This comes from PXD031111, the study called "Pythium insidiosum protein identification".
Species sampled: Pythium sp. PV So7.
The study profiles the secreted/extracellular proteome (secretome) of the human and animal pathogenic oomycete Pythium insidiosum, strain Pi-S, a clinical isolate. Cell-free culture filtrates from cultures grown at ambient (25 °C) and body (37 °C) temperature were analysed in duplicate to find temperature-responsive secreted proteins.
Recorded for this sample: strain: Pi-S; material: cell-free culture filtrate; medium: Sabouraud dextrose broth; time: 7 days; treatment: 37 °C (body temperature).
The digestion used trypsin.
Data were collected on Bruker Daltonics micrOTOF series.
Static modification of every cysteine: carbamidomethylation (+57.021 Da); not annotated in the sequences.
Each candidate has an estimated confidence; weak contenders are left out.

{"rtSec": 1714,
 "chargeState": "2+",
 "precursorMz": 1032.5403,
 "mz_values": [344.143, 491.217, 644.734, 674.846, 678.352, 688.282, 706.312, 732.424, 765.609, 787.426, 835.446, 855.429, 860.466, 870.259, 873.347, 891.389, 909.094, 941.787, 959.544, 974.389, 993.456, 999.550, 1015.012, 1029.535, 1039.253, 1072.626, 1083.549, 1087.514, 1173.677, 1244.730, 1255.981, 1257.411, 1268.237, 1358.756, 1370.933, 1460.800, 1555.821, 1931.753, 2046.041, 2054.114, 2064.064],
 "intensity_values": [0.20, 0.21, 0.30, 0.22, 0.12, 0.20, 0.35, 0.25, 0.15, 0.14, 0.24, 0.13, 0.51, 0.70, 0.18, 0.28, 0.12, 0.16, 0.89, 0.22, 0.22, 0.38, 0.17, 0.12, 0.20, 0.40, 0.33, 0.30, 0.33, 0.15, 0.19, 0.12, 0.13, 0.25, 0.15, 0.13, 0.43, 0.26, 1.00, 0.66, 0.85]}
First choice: DDLFNTNATIVQSLATAAAK
Estimated confidence: 0.90
Modifications: none; Calculated mass: 2063.0535 Da; Precursor mass error: +6.1 ppm; Explained intensity: 40%; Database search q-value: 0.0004; From protein: Malate dehydrogenase (P43SY_008610, A0AAD5LJL8); Location: 106-125; Order not fixed by the main ion series: D1-L3, N5-T6, S13-K20
Peak labels:
* 732.424 = y8
* 860.466 = y9
* 959.544 = y10
* 1072.626 = y11
* 1173.677 = y12
* 1244.730 = y13
* 1358.756 = y14
* 787.426 = y16^2
* 344.143 = b3
* 491.217 = b4
* 706.312 = b6
* 891.389 = b8
* 1555.821 = y16-H2O
* 688.282 = b6-H2O
* 1087.514 = b10-H2O